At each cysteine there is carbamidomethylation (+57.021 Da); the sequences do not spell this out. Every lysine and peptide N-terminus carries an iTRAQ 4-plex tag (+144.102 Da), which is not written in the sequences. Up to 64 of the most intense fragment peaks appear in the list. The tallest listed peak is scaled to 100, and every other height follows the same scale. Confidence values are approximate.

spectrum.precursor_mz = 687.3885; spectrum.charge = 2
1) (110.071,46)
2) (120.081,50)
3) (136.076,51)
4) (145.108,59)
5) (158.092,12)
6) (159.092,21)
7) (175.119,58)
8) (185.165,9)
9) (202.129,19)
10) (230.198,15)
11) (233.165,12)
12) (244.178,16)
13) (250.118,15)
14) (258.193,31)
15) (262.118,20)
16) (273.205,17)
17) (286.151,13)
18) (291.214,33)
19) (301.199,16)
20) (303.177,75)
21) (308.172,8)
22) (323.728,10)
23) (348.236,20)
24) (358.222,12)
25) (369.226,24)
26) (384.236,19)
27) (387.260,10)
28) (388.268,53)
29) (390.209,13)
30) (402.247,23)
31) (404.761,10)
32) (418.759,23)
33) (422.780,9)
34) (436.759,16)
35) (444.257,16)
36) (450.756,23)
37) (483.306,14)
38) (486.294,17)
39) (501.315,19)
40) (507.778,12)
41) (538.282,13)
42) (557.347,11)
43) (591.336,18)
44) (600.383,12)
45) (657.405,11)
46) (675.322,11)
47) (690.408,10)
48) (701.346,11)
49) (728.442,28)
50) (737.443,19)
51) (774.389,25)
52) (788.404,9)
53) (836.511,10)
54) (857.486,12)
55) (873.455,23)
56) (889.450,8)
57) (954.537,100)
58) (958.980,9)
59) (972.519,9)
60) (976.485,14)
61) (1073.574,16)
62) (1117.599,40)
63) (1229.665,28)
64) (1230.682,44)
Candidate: GVTVVGLWDQR
Probability: 99%
Runners-up: none
Modified residues: only the fixed ones | Molecular formula: C59[13C]3H100N17[15N]O17 | Share of listed intensity explained: 32% | From protein: Nuclear pore membrane glycoprotein 210-like (Nup210l, Q9D2F7) | Taxon: Mus musculus | Precursor neutral mass: 1372.762 Da
Peak labels: 175.119 y1, 303.177 y2, 774.389 y6, 873.455 y7, 972.519 y8, 1073.574 y9, 202.129 b1, 301.199 b2, 402.247 b3, 501.315 b4, 600.383 b5, 657.405 b6, 158.092 y1-NH3, 286.151 y2-NH3, 384.236 b3-H2O, 483.306 b4-H2O, 273.205 a2, 159.092 Imm-W, 145.108 intact tag

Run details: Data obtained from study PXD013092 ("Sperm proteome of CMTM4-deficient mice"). This one is from Mus musculus. The peptides come from proteins digested with trypsin. The mass spectrometer used for acquisition was Q Exactive.